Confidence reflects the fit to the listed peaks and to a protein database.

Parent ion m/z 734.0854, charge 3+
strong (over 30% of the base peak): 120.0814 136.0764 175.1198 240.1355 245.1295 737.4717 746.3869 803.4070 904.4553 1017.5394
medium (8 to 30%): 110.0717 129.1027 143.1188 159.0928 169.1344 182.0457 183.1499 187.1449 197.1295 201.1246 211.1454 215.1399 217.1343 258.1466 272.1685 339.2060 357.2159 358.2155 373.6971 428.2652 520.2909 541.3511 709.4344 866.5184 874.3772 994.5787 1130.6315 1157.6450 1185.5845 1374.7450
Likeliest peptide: VSAVVTLGVPFLLTGPETFPR
Conf.: 0.99
PTMs: none | Formula: C104H166N24O28 | Precursor mass error: +1.8 ppm | Observed mass: 2199.234 Da | Residues the ladder does not order: V1-A3, V5-V9, P10-F11, P16-E17, T18-F19
Annotated peaks:
- 120.0814: immonium F
- 803.4070: y7
- 904.4553: y8
- 746.3869: y6
- 1017.5394: y9
- 175.1198: y1
- 245.1295: int(PF)
- 240.1355: b3-H2O
- 197.1295: int(VP)
- 215.1399: int(TL)
- 258.1466: b3
- 169.1344: int(VP-CO)
- 187.1449: int(TL-CO)
- 217.1343: int(PF-CO)
- 358.2155: int(PFL)
- 1374.7450: y12
- 357.2159: b4
- 520.2909: y4
- 339.2060: b4-H2O
- 709.4344: b8-H2O
- 373.6971: y6++
- 272.1685: y2
- 201.1246: int(VT)
- 1130.6315: y10

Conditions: Protein digestion was performed with trypsin. Fragmented using HCD.